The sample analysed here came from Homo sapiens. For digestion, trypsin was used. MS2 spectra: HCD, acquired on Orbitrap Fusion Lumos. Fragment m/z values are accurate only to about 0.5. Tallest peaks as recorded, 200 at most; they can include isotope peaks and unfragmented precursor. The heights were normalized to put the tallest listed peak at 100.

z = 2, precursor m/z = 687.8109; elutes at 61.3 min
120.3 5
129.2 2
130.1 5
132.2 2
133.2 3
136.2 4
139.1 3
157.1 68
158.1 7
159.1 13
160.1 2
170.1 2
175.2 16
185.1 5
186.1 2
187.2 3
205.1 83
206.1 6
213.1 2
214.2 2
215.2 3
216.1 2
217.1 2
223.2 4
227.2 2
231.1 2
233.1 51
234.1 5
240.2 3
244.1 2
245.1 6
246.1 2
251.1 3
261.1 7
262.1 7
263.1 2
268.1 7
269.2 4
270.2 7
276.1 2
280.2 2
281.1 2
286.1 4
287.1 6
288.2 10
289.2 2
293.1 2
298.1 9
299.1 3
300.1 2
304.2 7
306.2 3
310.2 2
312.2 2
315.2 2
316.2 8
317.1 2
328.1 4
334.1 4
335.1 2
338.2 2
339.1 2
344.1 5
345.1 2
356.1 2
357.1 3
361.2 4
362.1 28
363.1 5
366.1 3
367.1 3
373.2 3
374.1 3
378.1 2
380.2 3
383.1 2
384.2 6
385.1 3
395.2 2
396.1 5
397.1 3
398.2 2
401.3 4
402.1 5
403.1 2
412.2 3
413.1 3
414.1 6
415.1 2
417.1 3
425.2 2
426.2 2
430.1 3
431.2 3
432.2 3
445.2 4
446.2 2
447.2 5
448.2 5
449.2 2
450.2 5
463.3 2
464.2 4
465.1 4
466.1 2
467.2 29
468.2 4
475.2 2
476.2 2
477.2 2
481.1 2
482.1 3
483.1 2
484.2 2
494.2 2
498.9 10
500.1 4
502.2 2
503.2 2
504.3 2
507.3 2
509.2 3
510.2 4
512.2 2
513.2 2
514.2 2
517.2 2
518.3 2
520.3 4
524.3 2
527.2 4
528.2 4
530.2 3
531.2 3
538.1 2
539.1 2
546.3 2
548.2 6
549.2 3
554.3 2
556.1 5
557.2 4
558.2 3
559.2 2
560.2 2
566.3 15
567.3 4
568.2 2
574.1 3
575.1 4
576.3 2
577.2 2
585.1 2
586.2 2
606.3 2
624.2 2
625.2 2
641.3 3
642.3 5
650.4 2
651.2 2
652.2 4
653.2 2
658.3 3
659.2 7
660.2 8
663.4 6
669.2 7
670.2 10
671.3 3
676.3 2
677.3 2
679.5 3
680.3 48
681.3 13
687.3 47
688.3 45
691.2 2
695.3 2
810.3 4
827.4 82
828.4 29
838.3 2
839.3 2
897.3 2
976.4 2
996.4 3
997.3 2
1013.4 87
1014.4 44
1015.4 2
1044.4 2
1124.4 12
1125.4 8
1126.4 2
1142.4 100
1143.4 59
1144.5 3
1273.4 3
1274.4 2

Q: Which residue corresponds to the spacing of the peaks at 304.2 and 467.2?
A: The match is tyrosine (Y): gap 163.0, residue mass 163.1.

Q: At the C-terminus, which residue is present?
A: Residue: arginine (R).

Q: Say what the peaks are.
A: y1 (175.2), y2 (304.2), y3 (467.2), y4 (566.3), y5 (680.3), y6 (827.4), y7 (1013.4), y8 (1142.4), b2 (233.1), b3 (362.1), b4 (548.2), b5 (695.3), y1-H2O (157.1), y2-H2O (286.1), y2-NH3 (287.1), y8-H2O (1124.4), b2-H2O (215.2), b3-H2O (344.1), b4-H2O (530.2), a2 (205.1), a3 (334.1), Imm-W (159.1), b3 isotope (363.1), y3 isotope (468.2), y4 isotope (567.3), y5 isotope (681.3), y6 isotope (828.4), y7 isotope (1014.4), y8-H2O isotope (1125.4), y8 isotope (1143.4)

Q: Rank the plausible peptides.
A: TMEWFNVYER - very strong, 99%

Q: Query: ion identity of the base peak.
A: m/z: 1142.4 | Ion: y8 | Description: the last 8 residues (EWFNVYER), charge 1+

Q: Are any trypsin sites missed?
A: No site was missed.

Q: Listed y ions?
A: y1, y2, y3, y4, y5, y6, y7 and y8.